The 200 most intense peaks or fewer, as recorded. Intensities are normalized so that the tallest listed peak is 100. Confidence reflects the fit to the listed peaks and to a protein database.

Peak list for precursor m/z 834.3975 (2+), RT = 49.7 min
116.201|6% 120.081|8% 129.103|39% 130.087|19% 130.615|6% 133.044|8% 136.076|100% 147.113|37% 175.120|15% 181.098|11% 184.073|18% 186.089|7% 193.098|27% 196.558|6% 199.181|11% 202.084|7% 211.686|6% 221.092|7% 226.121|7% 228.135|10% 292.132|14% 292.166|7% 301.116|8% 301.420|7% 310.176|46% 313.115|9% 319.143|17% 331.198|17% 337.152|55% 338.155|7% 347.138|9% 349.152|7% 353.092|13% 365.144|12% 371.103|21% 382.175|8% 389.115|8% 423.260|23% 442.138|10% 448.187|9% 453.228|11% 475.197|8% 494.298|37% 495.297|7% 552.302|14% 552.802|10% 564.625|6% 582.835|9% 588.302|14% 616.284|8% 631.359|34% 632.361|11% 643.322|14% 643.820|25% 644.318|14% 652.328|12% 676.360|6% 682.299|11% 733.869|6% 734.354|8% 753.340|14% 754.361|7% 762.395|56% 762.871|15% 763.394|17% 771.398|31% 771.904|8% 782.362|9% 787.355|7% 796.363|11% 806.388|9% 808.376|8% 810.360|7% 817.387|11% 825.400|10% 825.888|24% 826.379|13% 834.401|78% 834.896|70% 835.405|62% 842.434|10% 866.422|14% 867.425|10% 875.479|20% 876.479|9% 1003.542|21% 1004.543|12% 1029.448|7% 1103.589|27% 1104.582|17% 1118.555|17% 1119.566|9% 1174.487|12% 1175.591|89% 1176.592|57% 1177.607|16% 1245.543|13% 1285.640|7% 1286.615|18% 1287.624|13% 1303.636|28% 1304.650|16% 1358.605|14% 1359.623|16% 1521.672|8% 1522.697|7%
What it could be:
* GSGYQGDQIMHALYK 0.99
Modifications: none
Molecular formula: C73H110N20O23S
Theoretical neutral mass: 1666.7773 Da
Matched intensity: 70%
Backbone bonds with an ion: 12 of 14
Protein's organism: Danio rerio
Observed mass: 1666.780 Da
Order taken from the database: G1-G3
Assignments: 129.103 y1-H2O | 130.087 y1-NH3 | 136.076 imm(Y) | 147.113 y1 | 184.073 b3-H2O | 186.089 internal QG | 193.098 internal GY-CO | 202.084 b3 | 221.092 internal GY | 292.132 internal YQ | 292.166 y2-H2O | 301.116 internal QGD | 310.176 y2 | 337.152 a4 | 338.155 a4 M+1 | 347.138 b4-H2O | 349.152 internal GYQ | 365.144 b4 | 423.260 y3 | 453.228 internal IMHA | 475.197 b5-H2O | 494.298 y4 | 588.302 y10(2+) | 631.359 y5 | 632.361 y5 M+1 | 643.322 y11-H2O(2+) | 643.820 y11-NH3(2+) | 644.318 y11-NH3(2+) M+1 | 652.328 y11(2+) | 733.869 y12(2+) | 762.395 y6 | 763.394 y6 M+1 | 825.400 p-H2O(2+) | 825.888 p-NH3(2+) | 834.401 p(2+) | 834.896 p(2+) M+1 | 835.405 p(2+) M+2 | 875.479 y7 | 876.479 y7 M+1 | 1003.542 y8 | 1004.543 y8 M+1 | 1118.555 y9 | 1119.566 y9 M+1 | 1174.487 b11 | 1175.591 y10 | 1176.592 y10 M+1 | 1245.543 b12 | 1285.640 y11-H2O | 1286.615 y11-NH3 | 1287.624 y11-NH3 M+1 | 1303.636 y11 | 1304.650 y11 M+1 | 1358.605 b13 | 1521.672 b14

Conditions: This sample is of Danio rerio origin. Sample details: material: gastrointestinal tract. The protease used was trypsin. Instrument = Q Exactive HF; fragmentation = HCD.